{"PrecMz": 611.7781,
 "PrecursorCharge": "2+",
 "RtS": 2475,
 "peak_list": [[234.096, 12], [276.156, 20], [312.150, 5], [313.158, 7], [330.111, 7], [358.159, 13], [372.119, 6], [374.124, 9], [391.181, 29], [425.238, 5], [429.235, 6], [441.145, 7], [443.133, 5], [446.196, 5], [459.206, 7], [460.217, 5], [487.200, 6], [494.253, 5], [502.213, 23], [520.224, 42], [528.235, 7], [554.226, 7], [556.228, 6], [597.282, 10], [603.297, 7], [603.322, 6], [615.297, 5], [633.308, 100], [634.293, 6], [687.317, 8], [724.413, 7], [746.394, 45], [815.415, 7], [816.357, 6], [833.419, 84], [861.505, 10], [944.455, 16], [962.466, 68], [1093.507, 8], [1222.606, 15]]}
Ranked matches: {"EMESLLEDEK": "high, 99%"}
Modifications: none
Chemical formula: C50H83N11O22S
Precursor error: -1.5 ppm
Share of listed intensity explained: 73%
Cleavages seen: 8 of 9
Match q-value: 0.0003
Observed mass: 1221.542 Da
Order not fixed by the main ion series: E9-K10
Fragment annotation:
mz,ion
276.156,y(2)
358.159,int(LED)
372.119,b(3)-H2O
391.181,y(3)
487.200,int(LEDE)
502.213,y(4)-H2O
520.224,y(4)
615.297,y(5)-H2O
633.308,y(5)
746.394,y(6)
815.415,y(7)-H2O
833.419,y(7)
944.455,y(8)-H2O
962.466,y(8)
1093.507,y(9)

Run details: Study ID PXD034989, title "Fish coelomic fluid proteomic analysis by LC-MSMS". The sample was digested using trypsin. Measurements were performed with timsTOF Pro as the instrument.